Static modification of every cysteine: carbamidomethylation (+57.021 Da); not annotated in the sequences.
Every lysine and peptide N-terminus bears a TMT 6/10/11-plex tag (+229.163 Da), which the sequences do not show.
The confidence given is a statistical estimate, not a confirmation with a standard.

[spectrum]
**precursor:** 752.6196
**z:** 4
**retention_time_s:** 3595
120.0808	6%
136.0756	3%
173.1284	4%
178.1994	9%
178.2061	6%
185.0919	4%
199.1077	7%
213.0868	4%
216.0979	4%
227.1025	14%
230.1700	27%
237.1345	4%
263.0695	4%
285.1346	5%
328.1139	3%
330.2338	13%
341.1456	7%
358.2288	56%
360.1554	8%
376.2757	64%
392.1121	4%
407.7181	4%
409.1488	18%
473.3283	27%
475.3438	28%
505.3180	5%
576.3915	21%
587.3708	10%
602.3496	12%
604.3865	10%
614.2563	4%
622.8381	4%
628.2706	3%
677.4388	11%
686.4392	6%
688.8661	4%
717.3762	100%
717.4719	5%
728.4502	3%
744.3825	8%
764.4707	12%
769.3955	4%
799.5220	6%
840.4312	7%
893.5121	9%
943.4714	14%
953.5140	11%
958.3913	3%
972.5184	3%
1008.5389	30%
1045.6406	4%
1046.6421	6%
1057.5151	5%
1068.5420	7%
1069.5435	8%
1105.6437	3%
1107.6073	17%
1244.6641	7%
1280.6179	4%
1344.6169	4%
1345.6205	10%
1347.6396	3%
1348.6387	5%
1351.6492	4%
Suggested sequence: QPFDPENTEEAEFHVDESTTVK, probability 99%
Chemical formula: C126[13C]8H201N29[15N]2O47
Bond coverage: 14 of 21
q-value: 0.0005
Residues the ladder does not order: P2-F3, P5-E6, T8-F13
Peaks accounted for: 120.0808 (imm F) | 185.0919 (internal-DP-CO) | 199.1077 (internal-PE-CO) | 213.0868 (internal-DP) | 216.0979 (internal-NT) | 227.1025 (internal-PE) | 230.1700 (intact tag) | 237.1345 (internal-HV) | 285.1346 (internal-FH) | 330.2338 (a(1)) | 341.1456 (internal-PEN) | 358.2288 (b(1)) | 360.1554 (internal-PFD) | 376.2757 (y(1)) | 475.3438 (y(2)) | 576.3915 (y(3)) | 602.3496 (b(3)) | 622.8381 (y(9)++) | 677.4388 (y(4)) | 717.3762 (b(4)) | 764.4707 (y(5)) | 893.5121 (y(6)) | 943.4714 (b(6)) | 1008.5389 (y(7)) | 1057.5151 (b(7)) | 1107.6073 (y(8)) | 1244.6641 (y(9))

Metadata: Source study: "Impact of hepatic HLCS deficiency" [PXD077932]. Origin (species): Mus musculus. Sample conditions: run type: fraction series; material: liver; genotype: Hlcs floxed; time: 24 h fasted; tmt mix: eGFP-injected control and iCre-injected Hlcs liver knockout; fraction: 22. The peptides result from digestion with trypsin. Mass spectrometer Orbitrap Fusion Lumos, fragmentation HCD.